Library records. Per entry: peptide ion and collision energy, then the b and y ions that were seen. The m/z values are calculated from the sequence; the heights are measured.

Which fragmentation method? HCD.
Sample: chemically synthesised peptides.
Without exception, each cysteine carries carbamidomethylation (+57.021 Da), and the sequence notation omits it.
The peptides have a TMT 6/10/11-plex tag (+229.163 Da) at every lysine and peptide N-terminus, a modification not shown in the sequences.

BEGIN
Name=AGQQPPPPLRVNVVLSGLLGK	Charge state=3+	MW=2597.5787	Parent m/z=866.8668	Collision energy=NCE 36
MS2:
m/z=301.207, ab=11, label=b1
m/z=358.229, ab=5, label=b2
m/z=376.276, ab=9, label=y1
m/z=433.297, ab=23, label=y2
m/z=486.287, ab=27, label=b3
m/z=546.381, ab=13, label=y3
m/z=614.346, ab=77, label=b4
m/z=636.375, ab=7, label=b10++
m/z=659.465, ab=4, label=y4
m/z=711.399, ab=8, label=b5
m/z=716.487, ab=9, label=y5
m/z=742.480, ab=1, label=y12++
m/z=742.930, ab=5, label=b12++
m/z=792.465, ab=8, label=b13++
m/z=803.519, ab=17, label=y6
m/z=808.451, ab=3, label=b6
m/z=841.999, ab=9, label=b14++
m/z=847.548, ab=3, label=y14++
m/z=896.075, ab=11, label=y15++
m/z=898.541, ab=8, label=b15++
m/z=916.603, ab=15, label=y7
m/z=942.057, ab=5, label=b16++
m/z=944.601, ab=25, label=y16++
m/z=970.568, ab=9, label=b17++
m/z=993.127, ab=100, label=y17++
m/z=1015.671, ab=9, label=y8
m/z=1027.110, ab=9, label=b18++
m/z=1057.157, ab=9, label=y18++
m/z=1083.652, ab=11, label=b19++
m/z=1112.162, ab=4, label=b20++
m/z=1114.740, ab=3, label=y9
m/z=1115.641, ab=1, label=b9
m/z=1121.186, ab=7, label=y19++
m/z=1149.697, ab=16, label=y20++
m/z=1228.783, ab=4, label=y10
m/z=1327.851, ab=4, label=y11
END

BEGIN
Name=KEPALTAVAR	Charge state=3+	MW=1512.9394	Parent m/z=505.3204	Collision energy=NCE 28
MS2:
m/z=175.119, ab=34, label=y1
m/z=246.156, ab=3, label=y2
m/z=294.218, ab=11, label=b1++
m/z=358.739, ab=100, label=b2++
m/z=399.745, ab=3, label=y8++
m/z=407.265, ab=3, label=b3++
m/z=416.262, ab=4, label=y4
m/z=442.784, ab=17, label=b4++
m/z=517.309, ab=12, label=y5
m/z=549.850, ab=18, label=b6++
m/z=585.368, ab=40, label=b7++
m/z=630.393, ab=7, label=y6
m/z=634.903, ab=30, label=b8++
m/z=670.421, ab=19, label=b9++
m/z=701.430, ab=5, label=y7
m/z=798.483, ab=34, label=y8
END

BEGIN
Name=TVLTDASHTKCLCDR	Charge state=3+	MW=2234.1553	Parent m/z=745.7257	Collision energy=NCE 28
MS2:
m/z=175.119, ab=100, label=y1
m/z=290.146, ab=6, label=y2
m/z=331.218, ab=35, label=b1
m/z=430.286, ab=29, label=b2
m/z=450.177, ab=6, label=y3
m/z=543.370, ab=29, label=b3
m/z=563.261, ab=6, label=y4
m/z=591.302, ab=12, label=y7++
m/z=659.831, ab=12, label=y8++
m/z=703.348, ab=12, label=y9++
m/z=723.291, ab=12, label=y5
m/z=738.866, ab=71, label=y10++
m/z=756.943, ab=6, label=b10++
m/z=759.445, ab=76, label=b5
m/z=796.380, ab=12, label=y11++
m/z=830.482, ab=24, label=b6
m/z=846.903, ab=12, label=y12++
m/z=903.445, ab=12, label=y13++
m/z=917.514, ab=24, label=b7
m/z=952.980, ab=18, label=y14++
m/z=1031.029, ab=47, label=b14++
m/z=1080.549, ab=12, label=y6
m/z=1181.597, ab=12, label=y7
m/z=1318.656, ab=12, label=y8
END

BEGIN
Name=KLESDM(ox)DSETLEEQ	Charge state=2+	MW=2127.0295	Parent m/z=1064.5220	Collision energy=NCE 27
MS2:
m/z=147.076, ab=9, label=y1
m/z=276.119, ab=7, label=y2
m/z=405.162, ab=6, label=y3
m/z=518.246, ab=4, label=y4
m/z=587.428, ab=6, label=b1
m/z=619.293, ab=7, label=y5
m/z=647.342, ab=28, label=b7++
m/z=690.858, ab=4, label=b8++
m/z=700.512, ab=3, label=b2
m/z=755.379, ab=19, label=b9++
m/z=805.903, ab=40, label=b10++
m/z=829.555, ab=9, label=b3
m/z=835.368, ab=5, label=y7
m/z=862.445, ab=49, label=b11++
m/z=916.587, ab=3, label=b4
m/z=926.966, ab=97, label=b12++
m/z=991.487, ab=100, label=b13++
m/z=1031.614, ab=16, label=b5
m/z=1097.430, ab=3, label=y9
m/z=1178.649, ab=1, label=b6
m/z=1293.676, ab=8, label=b7
m/z=1380.708, ab=2, label=b8
m/z=1509.751, ab=5, label=b9
m/z=1610.798, ab=2, label=b10
m/z=1852.925, ab=2, label=b12
END

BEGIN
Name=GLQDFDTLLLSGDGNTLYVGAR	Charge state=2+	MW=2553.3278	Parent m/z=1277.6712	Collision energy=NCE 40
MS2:
m/z=175.119, ab=24, label=y1
m/z=287.192, ab=34, label=b1
m/z=303.178, ab=12, label=y3
m/z=400.276, ab=26, label=b2
m/z=402.246, ab=10, label=y4
m/z=528.334, ab=23, label=b3
m/z=565.309, ab=11, label=y5
m/z=643.361, ab=75, label=b4
m/z=678.393, ab=10, label=y6
m/z=779.441, ab=5, label=y7
m/z=893.484, ab=3, label=y8
m/z=905.457, ab=65, label=b6
m/z=950.505, ab=100, label=y9
m/z=1006.504, ab=33, label=b7
m/z=1065.532, ab=4, label=y10
m/z=1119.588, ab=34, label=b8
m/z=1122.554, ab=10, label=y11
m/z=1209.586, ab=22, label=y12
m/z=1232.672, ab=31, label=b9
m/z=1322.670, ab=19, label=y13
m/z=1345.756, ab=11, label=b10
m/z=1432.788, ab=3, label=b11
m/z=1435.754, ab=16, label=y14
m/z=1548.838, ab=6, label=y15
m/z=1604.837, ab=5, label=b13
m/z=1649.886, ab=20, label=y16
m/z=1764.913, ab=4, label=y17
m/z=1911.981, ab=9, label=y18
END

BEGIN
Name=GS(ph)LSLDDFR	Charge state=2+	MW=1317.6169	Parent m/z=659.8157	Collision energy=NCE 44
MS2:
m/z=175.119, ab=31, label=y1
m/z=287.192, ab=10, label=b1
m/z=322.187, ab=100, label=y2
m/z=437.214, ab=11, label=y3
m/z=454.190, ab=1, label=b2
m/z=552.241, ab=1, label=y4
m/z=752.357, ab=1, label=y6
m/z=865.441, ab=1, label=y7
END

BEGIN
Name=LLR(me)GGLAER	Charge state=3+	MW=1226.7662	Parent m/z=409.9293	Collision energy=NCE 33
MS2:
m/z=175.119, ab=100, label=y1
m/z=244.645, ab=3, label=y4++
m/z=304.162, ab=9, label=y2
m/z=313.731, ab=9, label=b3++
m/z=342.242, ab=1, label=b4++
m/z=343.254, ab=38, label=b1
m/z=370.753, ab=6, label=b5++
m/z=375.199, ab=30, label=y3
m/z=386.725, ab=3, label=y7++
m/z=427.295, ab=20, label=b6++
m/z=443.267, ab=10, label=y8++
m/z=456.338, ab=26, label=b2
m/z=462.813, ab=29, label=b7++
m/z=488.283, ab=9, label=y4
m/z=527.335, ab=40, label=b8++
m/z=545.304, ab=13, label=y5
m/z=602.326, ab=38, label=y6
m/z=740.498, ab=1, label=b5
m/z=853.582, ab=1, label=b6
m/z=924.619, ab=1, label=b7
END

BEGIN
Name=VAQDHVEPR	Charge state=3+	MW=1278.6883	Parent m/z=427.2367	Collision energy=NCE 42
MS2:
m/z=175.119, ab=42, label=y1
m/z=272.172, ab=100, label=y2
m/z=319.174, ab=3, label=y5++
m/z=329.239, ab=30, label=b1
m/z=390.714, ab=12, label=b5++
m/z=400.276, ab=25, label=b2
m/z=401.214, ab=8, label=y3
m/z=476.236, ab=2, label=y8++
m/z=500.283, ab=22, label=y4
m/z=528.334, ab=13, label=b3
m/z=637.342, ab=8, label=y5
m/z=643.361, ab=48, label=b4
END

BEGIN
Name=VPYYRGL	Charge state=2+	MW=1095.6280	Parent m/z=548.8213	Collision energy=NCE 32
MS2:
m/z=132.102, ab=4, label=y1
m/z=189.123, ab=11, label=y2
m/z=329.239, ab=94, label=b1
m/z=345.224, ab=1, label=y3
m/z=426.291, ab=2, label=b2
m/z=454.763, ab=29, label=b5++
m/z=483.274, ab=5, label=b6++
m/z=508.288, ab=3, label=y4
m/z=589.355, ab=25, label=b3
m/z=671.351, ab=3, label=y5
m/z=752.418, ab=10, label=b4
m/z=768.404, ab=100, label=y6
END

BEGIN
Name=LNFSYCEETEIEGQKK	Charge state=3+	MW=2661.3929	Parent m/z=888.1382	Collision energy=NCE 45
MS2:
m/z=343.254, ab=72, label=b1
m/z=376.276, ab=100, label=y1
m/z=457.297, ab=95, label=b2
m/z=459.810, ab=13, label=y4++
m/z=524.332, ab=4, label=y5++
m/z=604.366, ab=60, label=b3
m/z=691.398, ab=77, label=b4
m/z=733.534, ab=13, label=y2
m/z=854.461, ab=35, label=b5
m/z=918.614, ab=24, label=y4
m/z=986.509, ab=17, label=y12++
m/z=1014.492, ab=19, label=b6
m/z=1047.656, ab=13, label=y5
m/z=1143.534, ab=15, label=b7
m/z=1160.740, ab=6, label=y6
m/z=1272.577, ab=11, label=b8
END